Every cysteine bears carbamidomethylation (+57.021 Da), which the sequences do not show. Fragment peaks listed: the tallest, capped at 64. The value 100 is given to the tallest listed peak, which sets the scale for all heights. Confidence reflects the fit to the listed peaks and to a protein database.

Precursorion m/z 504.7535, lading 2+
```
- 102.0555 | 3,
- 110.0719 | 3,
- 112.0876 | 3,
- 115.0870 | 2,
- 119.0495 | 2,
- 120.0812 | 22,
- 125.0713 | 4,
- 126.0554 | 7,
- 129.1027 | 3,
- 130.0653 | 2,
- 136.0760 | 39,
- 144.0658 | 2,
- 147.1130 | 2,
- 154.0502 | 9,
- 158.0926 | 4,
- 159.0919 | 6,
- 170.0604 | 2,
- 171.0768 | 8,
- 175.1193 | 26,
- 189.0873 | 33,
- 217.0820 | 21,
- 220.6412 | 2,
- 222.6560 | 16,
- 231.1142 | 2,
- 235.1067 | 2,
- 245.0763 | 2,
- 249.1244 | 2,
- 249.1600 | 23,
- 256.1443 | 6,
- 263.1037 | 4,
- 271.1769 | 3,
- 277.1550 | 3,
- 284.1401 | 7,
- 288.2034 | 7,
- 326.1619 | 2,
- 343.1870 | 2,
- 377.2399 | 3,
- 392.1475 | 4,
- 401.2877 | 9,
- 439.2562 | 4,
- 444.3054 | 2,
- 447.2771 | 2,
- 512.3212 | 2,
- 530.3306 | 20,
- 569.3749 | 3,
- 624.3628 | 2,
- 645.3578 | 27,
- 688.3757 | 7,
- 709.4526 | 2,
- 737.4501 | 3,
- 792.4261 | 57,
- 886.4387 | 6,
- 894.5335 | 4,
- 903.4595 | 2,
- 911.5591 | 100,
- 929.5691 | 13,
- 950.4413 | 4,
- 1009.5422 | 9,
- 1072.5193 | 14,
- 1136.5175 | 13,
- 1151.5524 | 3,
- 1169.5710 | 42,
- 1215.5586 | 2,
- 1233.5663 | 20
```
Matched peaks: imm E 102.0555, imm R-NH3 112.0876, imm F 120.0812, y1-NH3 158.0926, y1 175.1193, a2 189.0873, b2 217.0820, y2-NH3 271.1769, y2 288.2034, internal EFD 392.1475, y3 401.2877, y4-H2O 512.3212, y4 530.3306, y5 645.3578, y6 792.4261, y7-H2O 903.4595
Potential peptides:
* SEFDEILR | 0.99
Modified residues: none
Calculated mass: 1007.4924 Da
Precursor mass error: +0.1 ppm
Species: Trypanosoma brucei
Observed mass: 1007.492 Da

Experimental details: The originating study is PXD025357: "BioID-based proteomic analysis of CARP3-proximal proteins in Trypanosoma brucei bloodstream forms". The material is from Trypanosoma brucei. Experimental condition: material: cells; time: bloodstream form. Peptides were produced with trypsin as the protease. Measurements were performed with Q Exactive as the instrument. Fragments with a clear isotope pattern were recalculated as singly charged ions.